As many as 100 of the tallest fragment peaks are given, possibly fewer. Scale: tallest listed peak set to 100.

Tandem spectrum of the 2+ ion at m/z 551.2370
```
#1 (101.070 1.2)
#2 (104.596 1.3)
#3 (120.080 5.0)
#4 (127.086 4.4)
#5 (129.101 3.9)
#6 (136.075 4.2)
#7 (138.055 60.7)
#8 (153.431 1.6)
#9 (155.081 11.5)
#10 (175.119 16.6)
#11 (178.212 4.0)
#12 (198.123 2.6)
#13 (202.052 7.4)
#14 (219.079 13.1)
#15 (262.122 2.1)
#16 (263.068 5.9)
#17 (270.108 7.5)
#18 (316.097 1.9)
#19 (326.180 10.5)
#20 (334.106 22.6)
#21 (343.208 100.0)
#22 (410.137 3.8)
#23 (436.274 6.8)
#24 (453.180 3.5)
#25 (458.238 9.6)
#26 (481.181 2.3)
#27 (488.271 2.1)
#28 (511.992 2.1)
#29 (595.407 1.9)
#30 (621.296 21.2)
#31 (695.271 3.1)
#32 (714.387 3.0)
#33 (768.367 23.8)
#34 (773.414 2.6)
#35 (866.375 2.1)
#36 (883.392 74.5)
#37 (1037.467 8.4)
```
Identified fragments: 175.119 y1, 343.208 y3, 458.238 y4, 621.296 y5, 768.367 y6, 883.392 y7, 219.079 b2, 334.106 b3, 326.180 y3-NH3, 866.375 y7-NH3, 155.081 b2-CH4SO, 270.108 b3-CH4SO, 316.097 b3-H2O, 695.271 b6-CH4SO, 263.068 int. M[Oxidation]D, 410.137 int. M[Oxidation]DF, 120.080 immonium F, 136.075 immonium Y
Proposed peptide: AM[Oxidation]DFYDPAR (0.99)
Calculated mass: 1100.4597 Da; Explained intensity: 73%; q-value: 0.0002; Observed mass: 1100.459 Da; Order not fixed by the main ion series: A1-M2, P7-A8

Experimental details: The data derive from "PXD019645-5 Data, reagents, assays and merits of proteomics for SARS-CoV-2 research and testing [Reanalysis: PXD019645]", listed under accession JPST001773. Enzyme: trypsin. Spectra were acquired on Orbitrap Fusion Lumos.